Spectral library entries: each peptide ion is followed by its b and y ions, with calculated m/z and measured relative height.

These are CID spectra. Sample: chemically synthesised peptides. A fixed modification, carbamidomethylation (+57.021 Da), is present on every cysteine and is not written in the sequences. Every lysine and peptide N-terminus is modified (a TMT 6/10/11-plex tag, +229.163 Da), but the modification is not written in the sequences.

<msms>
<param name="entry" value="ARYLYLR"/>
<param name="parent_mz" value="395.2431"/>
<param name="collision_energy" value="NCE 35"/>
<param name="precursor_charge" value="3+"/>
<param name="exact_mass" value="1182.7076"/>
<mz_values>175.119 226.137 229.158 282.679 288.203 301.207 310.690 364.211 367.232 442.261 448.763 451.266 457.308 505.305 564.350 727.414 733.456 896.519</mz_values>
<intensity_values>31 3 46 2 32 10 9 2 26 4 93 100 7 98 29 19 2 8</intensity_values>
<ion>"y1" "y3(2+)" "b2(2+)" "y4(2+)" "y2" "b1" "b3(2+)" "y5(2+)" "b4(2+)" "y6(2+)" "b5(2+)" "y3" "b2" "b6(2+)" "y4" "y5" "b4" "b5"</ion>
</msms>

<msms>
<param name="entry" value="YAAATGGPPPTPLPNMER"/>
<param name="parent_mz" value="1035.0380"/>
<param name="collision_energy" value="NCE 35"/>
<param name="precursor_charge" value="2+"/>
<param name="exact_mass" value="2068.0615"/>
<mz_values>304.162 393.234 435.202 464.271 535.308 576.298 606.345 624.824 646.298 681.845 707.393 732.369 759.382 764.414 803.406 821.435 838.925 856.435 918.488 957.482 1015.541 1054.535 1112.594 1151.588 1213.641 1248.641 1305.662 1362.683 1423.778 1463.731 1534.768 1605.805 1634.874 1676.842 1894.957</mz_values>
<intensity_values>2 32 2 28 58 2 53 6 41 4 29 3 3 33 16 99 10 56 17 9 4 12 2 36 21 100 32 53 22 38 27 14 3 15 8</intensity_values>
<ion>"y2" "b1" "y3" "b2" "b3" "y10(2+)" "b4" "y11(2+)" "y5" "y13(2+)" "b5" "y14(2+)" "y6" "b6" "y16(2+)" "b7" "y17(2+)" "y7" "b8" "y8" "b9" "y9" "b10" "y10" "b11" "y11" "y12" "y13" "b13" "y14" "y15" "y16" "b15" "y17" "b17"</ion>
</msms>

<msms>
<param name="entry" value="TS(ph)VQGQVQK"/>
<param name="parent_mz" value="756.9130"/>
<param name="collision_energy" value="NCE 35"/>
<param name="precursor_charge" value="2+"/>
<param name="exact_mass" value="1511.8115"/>
<mz_values>331.218 376.276 498.216 504.334 597.285 603.403 725.343 731.461 782.365 788.483 910.423 916.541 1009.492 1015.610 1137.550 1182.608</mz_values>
<intensity_values>24 45 20 44 12 38 53 18 9 81 22 89 24 100 24 7</intensity_values>
<ion>"b1" "y1" "b2" "y2" "b3" "y3" "b4" "y4" "b5" "y5" "b6" "y6" "b7" "y7" "b8" "y8"</ion>
</msms>

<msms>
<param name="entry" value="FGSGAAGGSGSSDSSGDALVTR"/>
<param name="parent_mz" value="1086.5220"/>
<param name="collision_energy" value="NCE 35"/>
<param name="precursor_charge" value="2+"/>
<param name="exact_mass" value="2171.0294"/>
<mz_values>375.235 377.239 434.260 488.319 521.292 559.356 578.314 649.351 674.383 720.388 731.405 762.350 777.409 818.437 834.431 905.469 921.463 978.484 1020.496 1065.516 1107.528 1152.548 1194.560 1251.581 1267.575 1338.613 1354.607 1395.635 1441.639 1452.656 1498.661 1523.693 1594.730 1613.688 1651.752 1684.725 1738.784 1795.805 1797.809 1896.877 1997.925</mz_values>
<intensity_values>3 7 5 3 7 87 13 22 6 22 4 2 12 5 10 100 11 16 5 10 5 5 4 8 84 7 4 9 3 19 3 14 4 52 6 4 4 13 5 4 3</intensity_values>
<ion>"y3" "b1" "b2" "y4" "b3" "y5" "b4" "b5" "y6" "b6" "y7" "y17(2+)" "b7" "y8" "b8" "y9" "b9" "b10" "y10" "b11" "y11" "b12" "y12" "y13" "b13" "y14" "b14" "y15" "b15" "y16" "b16" "y17" "y18" "b17" "y19" "b18" "y20" "y21" "b19" "b20" "b21"</ion>
</msms>

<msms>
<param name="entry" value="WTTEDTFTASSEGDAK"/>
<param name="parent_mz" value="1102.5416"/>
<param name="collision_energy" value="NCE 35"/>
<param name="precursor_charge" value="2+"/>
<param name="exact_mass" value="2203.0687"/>
<mz_values>376.276 416.250 447.313 517.297 562.340 618.345 619.361 729.352 747.387 748.404 835.436 844.397 862.414 922.468 963.462 993.505 1110.531 1211.578 1241.621 1282.615 1342.669 1369.647 1456.679 1457.696 1585.722 1586.738 1642.743 1687.786 1757.770 1788.834 1828.807</mz_values>
<intensity_values>8 11 70 8 2 6 17 3 18 10 16 4 100 29 18 22 9 13 16 15 67 11 3 16 10 9 3 8 43 12 6</intensity_values>
<ion>"y1" "b1" "y2" "b2" "y3" "b3" "y4" "y12(2+)" "b4" "y5" "y6" "y14(2+)" "b5" "y7" "b6" "y8" "b7" "b8" "y10" "b9" "y11" "b10" "b11" "y12" "b12" "y13" "b13" "y14" "b14" "y15" "b15"</ion>
</msms>

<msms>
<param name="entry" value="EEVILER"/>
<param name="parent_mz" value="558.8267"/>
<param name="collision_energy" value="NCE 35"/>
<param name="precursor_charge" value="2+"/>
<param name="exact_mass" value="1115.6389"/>
<mz_values>175.119 304.162 359.213 417.246 488.255 530.330 587.324 629.398 700.408 758.441 813.492 942.535</mz_values>
<intensity_values>44 4 100 12 47 12 51 43 100 59 65 99</intensity_values>
<ion>"y1" "y2" "b1" "y3" "b2" "y4" "b3" "y5" "b4" "y6" "b5" "b6"</ion>
</msms>

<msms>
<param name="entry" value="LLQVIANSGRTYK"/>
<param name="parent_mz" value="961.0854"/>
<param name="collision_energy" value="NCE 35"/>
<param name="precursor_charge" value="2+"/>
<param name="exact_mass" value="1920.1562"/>
<mz_values>343.254 376.276 456.338 539.339 584.397 619.856 640.387 641.396 683.465 691.919 733.420 773.451 789.962 796.488 853.509 867.586 940.541 981.629 1054.584 1068.661 1125.621 1238.705 1281.784 1337.774 1465.832 1545.895 1578.917</mz_values>
<intensity_values>31 77 46 8 92 8 31 8 85 15 15 23 31 77 54 46 69 15 38 8 100 100 8 62 54 31 38</intensity_values>
<ion>"b1" "y1" "b2" "y2" "b3" "y9(2+)" "y3" "b10(2+)" "b4" "b11(2+)" "y11(2+)" "b12(2+)" "y12(2+)" "y4" "y5" "b6" "y6" "b7" "y7" "b8" "y8" "y9" "b10" "y10" "y11" "b12" "y12"</ion>
</msms>

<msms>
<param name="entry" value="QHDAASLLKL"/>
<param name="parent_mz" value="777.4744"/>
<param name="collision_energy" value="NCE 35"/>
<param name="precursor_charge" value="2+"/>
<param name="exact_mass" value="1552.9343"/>
<mz_values>358.229 476.756 489.360 495.288 533.298 598.864 602.444 610.315 681.352 711.927 715.528 752.389 802.560 839.421 873.597 944.634 952.505 1059.661 1065.589 1196.720</mz_values>
<intensity_values>23 1 21 12 3 7 20 92 14 100 13 15 19 4 15 84 9 22 15 26</intensity_values>
<ion>"b1" "b7(2+)" "y2" "b2" "b8(2+)" "y9(2+)" "y3" "b3" "b4" "b9(2+)" "y4" "b5" "y5" "b6" "y6" "y7" "b7" "y8" "b8" "y9"</ion>
</msms>

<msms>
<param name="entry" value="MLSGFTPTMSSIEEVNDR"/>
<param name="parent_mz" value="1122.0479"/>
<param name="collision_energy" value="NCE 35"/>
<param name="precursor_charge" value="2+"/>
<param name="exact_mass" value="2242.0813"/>
<mz_values>361.211 474.295 503.257 561.327 618.348 632.300 640.793 689.319 739.843 761.342 765.417 813.377 866.464 874.427 885.404 941.946 961.458 963.517 1048.491 1064.565 1179.531 1195.605 1280.579 1282.637 1369.669 1377.631 1478.679 1482.753 1611.796 1625.748 1682.769 1740.839 1769.801 1882.885</mz_values>
<intensity_values>20 39 33 23 33 38 3 3 2 28 100 3 62 3 3 12 17 14 42 8 6 19 8 2 20 69 30 12 9 11 16 8 45 14</intensity_values>
<ion>"b1" "b2" "y4" "b3" "b4" "y5" "y11(2+)" "y12(2+)" "y13(2+)" "y6" "b5" "y14(2+)" "b6" "y7" "y16(2+)" "y17(2+)" "y8" "b7" "y9" "b8" "y10" "b9" "y11" "b10" "b11" "y12" "y13" "b12" "b13" "y14" "y15" "b14" "y16" "y17"</ion>
</msms>

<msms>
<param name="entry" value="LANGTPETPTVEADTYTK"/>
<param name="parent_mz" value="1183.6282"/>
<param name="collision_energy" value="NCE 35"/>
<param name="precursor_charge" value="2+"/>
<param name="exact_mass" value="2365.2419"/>
<mz_values>343.254 376.276 414.291 477.323 528.334 585.356 640.387 686.403 741.434 840.930 856.461 891.454 912.499 927.498 976.986 1012.505 1013.547 1056.541 1155.609 1211.647 1256.657 1310.715 1353.710 1439.758 1454.758 1510.795 1583.800 1625.822 1680.853 1726.870 1781.901 1838.922 1889.933 1952.965 1990.981</mz_values>
<intensity_values>8 8 13 12 17 22 12 78 82 5 16 1 40 30 1 4 45 26 9 5 4 10 78 16 28 5 4 37 100 3 4 7 5 6 5</intensity_values>
<ion>"b1" "y1" "b2" "y2" "b3" "b4" "y3" "b5" "y4" "y13(2+)" "y5" "y14(2+)" "b7" "y6" "y16(2+)" "y17(2+)" "b8" "y7" "y8" "b10" "y9" "b11" "y10" "b12" "y11" "b13" "y12" "b14" "y13" "b15" "y14" "y15" "b16" "y16" "b17"</ion>
</msms>

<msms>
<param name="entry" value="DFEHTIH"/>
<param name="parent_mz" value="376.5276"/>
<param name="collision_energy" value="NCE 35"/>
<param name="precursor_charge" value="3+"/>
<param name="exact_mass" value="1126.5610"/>
<mz_values>156.077 185.608 254.137 269.161 318.659 345.197 370.208 379.687 392.193 430.211 486.753 492.266 507.267 621.308 636.310 758.367</mz_values>
<intensity_values>17 1 18 3 3 24 100 2 10 12 11 16 11 19 1 1</intensity_values>
<ion>"y1" "y3(2+)" "y4(2+)" "y2" "y5(2+)" "b1" "y3" "b4(2+)" "y6(2+)" "b5(2+)" "b6(2+)" "b2" "y4" "b3" "y5" "b4"</ion>
</msms>

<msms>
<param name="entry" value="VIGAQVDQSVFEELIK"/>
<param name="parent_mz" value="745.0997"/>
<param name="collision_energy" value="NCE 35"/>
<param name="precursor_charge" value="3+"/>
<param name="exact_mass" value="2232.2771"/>
<mz_values>329.239 376.276 442.323 489.360 499.344 570.381 602.444 661.382 698.440 718.895 731.486 797.508 832.459 860.529 912.535 1007.597 1040.594 1127.626 1226.694 1373.763</mz_values>
<intensity_values>5 100 5 96 2 4 18 2 9 5 16 14 2 7 5 14 12 4 32 5</intensity_values>
<ion>"b1" "y1" "b2" "y2" "b3" "b4" "y3" "y9(2+)" "b5" "y10(2+)" "y4" "b6" "y12(2+)" "y5" "b7" "y6" "b8" "b9" "b10" "b11"</ion>
</msms>

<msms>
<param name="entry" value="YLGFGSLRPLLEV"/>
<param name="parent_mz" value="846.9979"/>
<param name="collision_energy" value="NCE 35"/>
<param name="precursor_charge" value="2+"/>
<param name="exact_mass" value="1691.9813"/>
<mz_values>393.234 506.318 562.327 563.339 570.350 594.343 610.853 650.885 667.395 710.407 723.937 726.451 767.429 788.458 839.535 854.461 926.567 967.545 983.588 1123.646 1130.657 1187.678 1300.762 1333.783 1446.867</mz_values>
<intensity_values>20 14 18 13 9 1 2 3 7 30 26 7 13 100 2 5 5 7 18 11 10 34 32 2 2</intensity_values>
<ion>"b1" "b2" "b8(2+)" "b3" "y5" "y11(2+)" "b9(2+)" "y12(2+)" "b10(2+)" "b4" "b11(2+)" "y6" "b5" "b12(2+)" "y7" "b6" "y8" "b7" "y9" "b8" "y10" "y11" "y12" "b10" "b11"</ion>
</msms>